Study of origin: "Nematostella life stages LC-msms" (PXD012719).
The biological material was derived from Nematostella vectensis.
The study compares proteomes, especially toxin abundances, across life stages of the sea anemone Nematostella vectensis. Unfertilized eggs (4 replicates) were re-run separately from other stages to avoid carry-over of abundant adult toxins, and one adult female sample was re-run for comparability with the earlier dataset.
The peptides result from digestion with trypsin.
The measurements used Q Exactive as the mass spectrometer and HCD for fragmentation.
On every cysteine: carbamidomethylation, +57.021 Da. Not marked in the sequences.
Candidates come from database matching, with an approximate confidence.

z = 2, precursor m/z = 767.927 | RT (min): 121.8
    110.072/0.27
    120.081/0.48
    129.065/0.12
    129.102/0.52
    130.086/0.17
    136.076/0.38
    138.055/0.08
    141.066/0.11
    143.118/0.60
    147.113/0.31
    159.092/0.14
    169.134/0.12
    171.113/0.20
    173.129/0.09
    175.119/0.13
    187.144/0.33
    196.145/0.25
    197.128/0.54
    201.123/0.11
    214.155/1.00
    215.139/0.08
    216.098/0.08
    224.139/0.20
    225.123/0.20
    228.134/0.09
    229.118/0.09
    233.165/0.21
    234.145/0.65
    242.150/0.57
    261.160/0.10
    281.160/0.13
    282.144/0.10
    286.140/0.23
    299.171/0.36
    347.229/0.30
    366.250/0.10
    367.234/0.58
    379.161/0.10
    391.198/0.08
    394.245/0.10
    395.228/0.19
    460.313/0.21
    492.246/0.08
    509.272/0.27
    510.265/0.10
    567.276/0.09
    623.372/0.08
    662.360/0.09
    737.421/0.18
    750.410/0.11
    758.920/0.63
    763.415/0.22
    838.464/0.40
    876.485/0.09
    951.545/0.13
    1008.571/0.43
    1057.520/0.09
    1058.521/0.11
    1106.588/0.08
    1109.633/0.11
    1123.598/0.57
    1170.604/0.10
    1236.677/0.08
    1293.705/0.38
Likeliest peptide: QLGIDGLTNYLLSK
Estimated confidence: 0.99
Molecular formula: C69H115N17O22
Calculated monoisotopic mass: 1533.8403 Da
Cleavages seen: 12 of 13
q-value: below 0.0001
Protein: Phosphoinositide phospholipase C (NEMVEDRAFT_v1g114299, A7SDH9)
Precursor neutral mass: 1533.839 Da
Explained peaks:
129.102,y_1-18
130.086,y_1-17
136.076,immonium Y
143.118,int LG-28
147.113,y_1
171.113,int LG
173.129,int LS-28
187.144,int LT-28
197.128,int LT-18
201.123,int LS
214.155,a_2
215.139,int LT
216.098,int TN
224.139,b_2-18
225.123,b_2-17
229.118,int ID
234.145,y_2
242.150,b_2
281.160,b_3-18
282.144,b_3-17
286.140,int GID
299.171,b_3
347.229,y_3
379.161,int TNY
391.198,int NYL
394.245,b_4-18
395.228,b_4-17
460.313,y_4
492.246,int LTNY
509.272,b_5-18
567.276,b_6-17
623.372,y_5
737.421,y_6
758.920,p-18(2+)
838.464,y_7
951.545,y_8
1008.571,y_9
1057.520,b_10-18
1058.521,b_10-17
1123.598,y_10
1170.604,b_11-18
1236.677,y_11
1293.705,y_12